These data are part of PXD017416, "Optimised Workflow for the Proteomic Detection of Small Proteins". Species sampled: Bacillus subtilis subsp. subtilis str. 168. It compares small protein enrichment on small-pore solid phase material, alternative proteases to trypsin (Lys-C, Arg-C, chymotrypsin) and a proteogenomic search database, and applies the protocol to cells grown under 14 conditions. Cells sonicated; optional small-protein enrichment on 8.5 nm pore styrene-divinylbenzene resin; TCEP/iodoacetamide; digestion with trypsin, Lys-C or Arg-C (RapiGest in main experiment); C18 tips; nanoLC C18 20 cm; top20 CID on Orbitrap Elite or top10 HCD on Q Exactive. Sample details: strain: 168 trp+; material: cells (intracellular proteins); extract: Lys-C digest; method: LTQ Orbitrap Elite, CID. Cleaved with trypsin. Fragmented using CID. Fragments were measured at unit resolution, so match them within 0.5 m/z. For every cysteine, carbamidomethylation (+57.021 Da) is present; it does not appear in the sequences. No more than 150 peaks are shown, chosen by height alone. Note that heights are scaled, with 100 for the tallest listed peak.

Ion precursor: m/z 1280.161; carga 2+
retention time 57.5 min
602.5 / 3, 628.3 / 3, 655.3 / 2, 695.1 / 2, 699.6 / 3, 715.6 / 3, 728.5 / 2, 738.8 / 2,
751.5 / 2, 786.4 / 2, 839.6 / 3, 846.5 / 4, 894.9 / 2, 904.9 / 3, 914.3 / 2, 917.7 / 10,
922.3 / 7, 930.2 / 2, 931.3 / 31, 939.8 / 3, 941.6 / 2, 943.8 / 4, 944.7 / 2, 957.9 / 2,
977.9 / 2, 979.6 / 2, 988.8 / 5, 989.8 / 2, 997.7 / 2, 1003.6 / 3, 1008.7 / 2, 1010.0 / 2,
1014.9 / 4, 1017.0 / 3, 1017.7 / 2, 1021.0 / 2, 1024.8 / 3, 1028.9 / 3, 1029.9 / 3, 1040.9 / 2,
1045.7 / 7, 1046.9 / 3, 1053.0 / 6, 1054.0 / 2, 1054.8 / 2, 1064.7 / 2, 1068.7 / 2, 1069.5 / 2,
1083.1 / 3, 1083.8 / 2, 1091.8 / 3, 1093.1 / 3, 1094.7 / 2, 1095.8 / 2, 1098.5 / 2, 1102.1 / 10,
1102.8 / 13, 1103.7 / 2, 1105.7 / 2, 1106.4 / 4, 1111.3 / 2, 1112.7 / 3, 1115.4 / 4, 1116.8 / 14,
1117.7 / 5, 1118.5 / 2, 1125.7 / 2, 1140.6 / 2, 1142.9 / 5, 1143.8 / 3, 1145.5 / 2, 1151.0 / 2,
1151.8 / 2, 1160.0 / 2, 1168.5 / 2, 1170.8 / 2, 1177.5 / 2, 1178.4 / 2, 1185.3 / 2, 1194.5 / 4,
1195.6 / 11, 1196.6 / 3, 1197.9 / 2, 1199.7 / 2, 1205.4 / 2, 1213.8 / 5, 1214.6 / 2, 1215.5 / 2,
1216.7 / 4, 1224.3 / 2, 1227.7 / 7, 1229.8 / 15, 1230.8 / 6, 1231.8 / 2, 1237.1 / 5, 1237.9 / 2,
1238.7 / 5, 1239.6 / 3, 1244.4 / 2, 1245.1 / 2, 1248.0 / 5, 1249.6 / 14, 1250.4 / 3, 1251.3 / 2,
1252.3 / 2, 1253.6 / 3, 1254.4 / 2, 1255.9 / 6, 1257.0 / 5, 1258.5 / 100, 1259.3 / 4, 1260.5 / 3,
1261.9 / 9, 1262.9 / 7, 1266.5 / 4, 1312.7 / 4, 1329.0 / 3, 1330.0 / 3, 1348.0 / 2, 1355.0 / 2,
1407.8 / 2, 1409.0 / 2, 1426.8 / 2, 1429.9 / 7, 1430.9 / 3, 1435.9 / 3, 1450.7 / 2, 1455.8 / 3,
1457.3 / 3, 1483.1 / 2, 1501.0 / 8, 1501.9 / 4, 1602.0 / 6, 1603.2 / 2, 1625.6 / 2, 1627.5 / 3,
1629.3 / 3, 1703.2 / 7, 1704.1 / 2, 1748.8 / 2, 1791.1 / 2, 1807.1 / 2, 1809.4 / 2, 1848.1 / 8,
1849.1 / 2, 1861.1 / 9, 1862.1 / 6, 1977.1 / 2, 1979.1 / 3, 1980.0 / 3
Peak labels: y5 at 602.5, y6 at 715.6, a8 at 728.5, b9-H2O at 839.6, y7 at 846.5, y8 at 917.7, y18 2+ at 931.3, y9 at 1045.7, y9 M+1 at 1046.9, y22 2+ at 1102.1, b12-H2O at 1112.7, y10 at 1116.8, y10 M+1 at 1117.7, y11 at 1229.8, y11 M+1 at 1230.8, b14-H2O at 1312.7, y13 at 1429.9, y13 M+1 at 1430.9, y14 at 1501.0, y14 M+1 at 1501.9, y15 at 1602.0, y15 M+1 at 1603.2, y16 at 1703.2, y16 M+1 at 1704.1, y18 at 1861.1, y18 M+1 at 1862.1
Top hit: [Delta:H(2)C(2)]-TNDVAGDGTTTATVLAQAMIREGLK (85%)
Mods: an acetaldehyde adduct on the N-terminus | Theoretical neutral mass: 2558.3010 Da | Intensity explained: 27% | From protein: Chaperonin GroEL (groEL, P28598) | Position in protein: 80-104 | Organism: Bacillus subtilis | Neutral mass: 2558.307 Da | Stretches of unproven order: T1-D3, V4-D7, G8-T9, T13-V14, R21-K25